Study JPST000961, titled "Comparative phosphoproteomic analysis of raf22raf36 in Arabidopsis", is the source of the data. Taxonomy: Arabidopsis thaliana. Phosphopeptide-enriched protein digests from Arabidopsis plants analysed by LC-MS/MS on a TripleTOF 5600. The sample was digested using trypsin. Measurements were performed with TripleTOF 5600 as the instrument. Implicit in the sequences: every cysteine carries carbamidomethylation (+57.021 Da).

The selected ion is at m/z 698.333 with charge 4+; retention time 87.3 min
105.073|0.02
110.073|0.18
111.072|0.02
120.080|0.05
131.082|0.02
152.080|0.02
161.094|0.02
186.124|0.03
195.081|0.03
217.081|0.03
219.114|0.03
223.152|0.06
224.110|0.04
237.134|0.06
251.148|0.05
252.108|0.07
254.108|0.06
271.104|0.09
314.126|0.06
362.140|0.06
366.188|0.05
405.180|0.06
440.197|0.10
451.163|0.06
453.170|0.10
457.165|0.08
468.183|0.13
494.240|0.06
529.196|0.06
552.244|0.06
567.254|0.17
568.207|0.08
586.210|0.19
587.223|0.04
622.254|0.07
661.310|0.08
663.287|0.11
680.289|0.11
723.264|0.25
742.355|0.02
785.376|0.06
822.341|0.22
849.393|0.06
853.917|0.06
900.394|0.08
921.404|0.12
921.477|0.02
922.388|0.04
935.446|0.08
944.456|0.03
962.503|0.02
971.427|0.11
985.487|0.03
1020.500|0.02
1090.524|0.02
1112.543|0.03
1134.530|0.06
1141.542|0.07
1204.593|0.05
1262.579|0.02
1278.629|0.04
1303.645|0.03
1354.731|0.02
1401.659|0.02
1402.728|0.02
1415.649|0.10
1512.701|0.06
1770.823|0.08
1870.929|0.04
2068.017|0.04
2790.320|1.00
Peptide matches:
- SENHVFADAIGHHIQNVVVHEGEHD - 99%
Calculated monoisotopic mass: 2789.2906 Da
Cleavages seen: 18 of 24
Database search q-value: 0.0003
Source protein: AT4G23670 protein (At4g23670, Q9SUR0)
Location: 26-50
Taxon: Arabidopsis thaliana
Residues whose order the peaks leave open: S1-E2, N3-H4, F6-D8, G22-E23, H24-D25
Explained peaks:
271.104 y2
457.165 y4
586.210 y5
723.264 y6
362.140 y6^2
822.341 y7
921.404 y8
1134.530 y10
1262.579 y11
1512.701 y13
853.917 y15^2
1112.543 y20^2
217.081 b2
468.183 b4
567.254 b5
900.394 b8
971.427 b9
1141.542 b11
1415.649 b13
1770.823 b16
935.446 b17^2
2068.017 b19
568.207 y5-H2O
1278.629 y23-H2O^2
451.163 b4-NH3
2790.320 p
219.114 internal FA
237.134 internal HV
252.108 internal NH
405.180 internal FADA
453.170 internal HEGE
110.073 imm(H)
120.080 imm(F)